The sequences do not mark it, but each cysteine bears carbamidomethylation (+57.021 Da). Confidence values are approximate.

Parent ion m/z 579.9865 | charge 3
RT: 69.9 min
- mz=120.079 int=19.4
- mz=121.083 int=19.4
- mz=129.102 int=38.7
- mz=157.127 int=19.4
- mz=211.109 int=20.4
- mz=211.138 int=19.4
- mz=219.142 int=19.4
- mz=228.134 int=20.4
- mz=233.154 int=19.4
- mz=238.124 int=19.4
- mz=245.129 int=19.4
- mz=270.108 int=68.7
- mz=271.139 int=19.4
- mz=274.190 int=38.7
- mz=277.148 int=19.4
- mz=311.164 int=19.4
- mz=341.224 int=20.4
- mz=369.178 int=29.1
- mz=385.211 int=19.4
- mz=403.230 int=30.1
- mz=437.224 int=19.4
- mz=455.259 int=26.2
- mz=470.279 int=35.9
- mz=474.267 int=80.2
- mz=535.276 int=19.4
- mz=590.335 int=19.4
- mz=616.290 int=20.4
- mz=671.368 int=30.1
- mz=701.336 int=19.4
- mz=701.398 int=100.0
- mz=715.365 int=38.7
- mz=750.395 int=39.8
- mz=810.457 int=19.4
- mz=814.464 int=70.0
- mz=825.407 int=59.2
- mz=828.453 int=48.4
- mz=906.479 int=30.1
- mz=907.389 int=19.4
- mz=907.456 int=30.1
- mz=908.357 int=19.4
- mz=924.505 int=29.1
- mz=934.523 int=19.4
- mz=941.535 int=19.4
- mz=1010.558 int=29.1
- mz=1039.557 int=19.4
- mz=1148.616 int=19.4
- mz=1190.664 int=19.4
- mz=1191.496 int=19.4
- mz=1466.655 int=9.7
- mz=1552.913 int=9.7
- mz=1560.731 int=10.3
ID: VQLNTPGDVLNIAEVR
Confidence: very strong, 99%
Molecular formula: C75H128N22O25
Calculated mass: 1736.9421 Da
Explained intensity: 46%
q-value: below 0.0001
Ion assignments:
- mz=120.079 int=19.4 (none)
- mz=121.083 int=19.4 (none)
- mz=129.102 int=38.7 (none)
- mz=157.127 int=19.4 (none)
- mz=211.109 int=20.4 (b2-NH3)
- mz=211.138 int=19.4 (none)
- mz=219.142 int=19.4 (none)
- mz=228.134 int=20.4 (b2)
- mz=233.154 int=19.4 (none)
- mz=238.124 int=19.4 (none)
- mz=245.129 int=19.4 (none)
- mz=270.108 int=68.7 (PGD internal)
- mz=271.139 int=19.4 (none)
- mz=274.190 int=38.7 (y2)
- mz=277.148 int=19.4 (none)
- mz=311.164 int=19.4 (none)
- mz=341.224 int=20.4 (b3)
- mz=369.178 int=29.1 (PGDV internal)
- mz=385.211 int=19.4 (GDVL internal)
- mz=403.230 int=30.1 (y3)
- mz=437.224 int=19.4 (none)
- mz=455.259 int=26.2 (b4)
- mz=470.279 int=35.9 (none)
- mz=474.267 int=80.2 (y4)
- mz=535.276 int=19.4 (none)
- mz=590.335 int=19.4 (none)
- mz=616.290 int=20.4 (none)
- mz=671.368 int=30.1 (none)
- mz=701.336 int=19.4 (none)
- mz=701.398 int=100.0 (y6)
- mz=715.365 int=38.7 (none)
- mz=750.395 int=39.8 (none)
- mz=810.457 int=19.4 (none)
- mz=814.464 int=70.0 (y7)
- mz=825.407 int=59.2 (b8)
- mz=828.453 int=48.4 (none)
- mz=906.479 int=30.1 (b9-H2O)
- mz=907.389 int=19.4 (none)
- mz=907.456 int=30.1 (b9-NH3)
- mz=908.357 int=19.4 (none)
- mz=924.505 int=29.1 (none)
- mz=934.523 int=19.4 (none)
- mz=941.535 int=19.4 (none)
- mz=1010.558 int=29.1 (y9-H2O)
- mz=1039.557 int=19.4 (none)
- mz=1148.616 int=19.4 (none)
- mz=1190.664 int=19.4 (none)
- mz=1191.496 int=19.4 (none)
- mz=1466.655 int=9.7 (none)
- mz=1552.913 int=9.7 (none)
- mz=1560.731 int=10.3 (none)

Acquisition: Species: Cyprinus carpio. Mucus solubilized in urea/thiourea/CHAPS lysis buffer, sonicated; 1D SDS-PAGE, silver staining, in-gel trypsin digestion; nano-LC on a 25 cm PepMap C18 column, TripleTOF 5600+ with IDA library runs and SWATH quantification. Conditions of this sample: material: skin mucus; treatment: Ichthyophthirius multifiliis exposure by cohabitation; time: 9 days post-exposure; group: exposed 9 days. The peptides result from digestion with trypsin. Data acquired on TripleTOF 5600.